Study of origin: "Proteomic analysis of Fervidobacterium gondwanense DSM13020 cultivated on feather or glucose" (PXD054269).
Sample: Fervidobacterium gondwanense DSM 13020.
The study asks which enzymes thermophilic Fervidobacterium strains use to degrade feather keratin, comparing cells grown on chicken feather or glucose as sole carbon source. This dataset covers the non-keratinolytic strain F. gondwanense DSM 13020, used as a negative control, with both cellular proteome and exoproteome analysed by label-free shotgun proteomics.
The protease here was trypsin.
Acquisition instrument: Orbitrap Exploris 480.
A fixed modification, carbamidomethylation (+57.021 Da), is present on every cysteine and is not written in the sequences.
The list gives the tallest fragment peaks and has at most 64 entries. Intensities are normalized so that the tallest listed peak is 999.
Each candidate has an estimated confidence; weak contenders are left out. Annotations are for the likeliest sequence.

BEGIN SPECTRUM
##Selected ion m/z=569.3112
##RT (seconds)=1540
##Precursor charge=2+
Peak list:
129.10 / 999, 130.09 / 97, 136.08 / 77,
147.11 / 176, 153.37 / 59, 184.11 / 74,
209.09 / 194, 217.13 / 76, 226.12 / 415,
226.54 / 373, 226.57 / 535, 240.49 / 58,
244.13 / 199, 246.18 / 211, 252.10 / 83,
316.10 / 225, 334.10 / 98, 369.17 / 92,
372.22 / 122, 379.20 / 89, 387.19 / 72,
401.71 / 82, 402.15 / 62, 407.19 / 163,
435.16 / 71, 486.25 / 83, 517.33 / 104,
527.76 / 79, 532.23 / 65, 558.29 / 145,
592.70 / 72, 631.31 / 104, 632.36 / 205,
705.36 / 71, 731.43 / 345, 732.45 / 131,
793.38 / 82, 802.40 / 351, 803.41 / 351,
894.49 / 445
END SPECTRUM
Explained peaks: 147.11 (y1), 246.18 (y2), 517.33 (y5), 632.36 (y6), 731.43 (y7), 894.49 (y8), 244.13 (b2), 407.19 (b3), 793.38 (b7), 129.10 (y1-H2O), 130.09 (y1-NH3), 226.12 (b2-H2O), 379.20 (a3), 387.19 (int. VDAT), 136.08 (imm(Y))
Proposed sequence: DKYVDATVVK
Reliability: secure, 99%
Modifications: none
Monoisotopic mass: 1136.6077 Da
Intensity explained: 50%
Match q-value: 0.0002
From protein: Aminomethyltransferase (gcvT, A0A1M7SI14)
Residues: 409-418
Taxon: Fervidobacterium gondwanense
Measured neutral mass: 1136.608 Da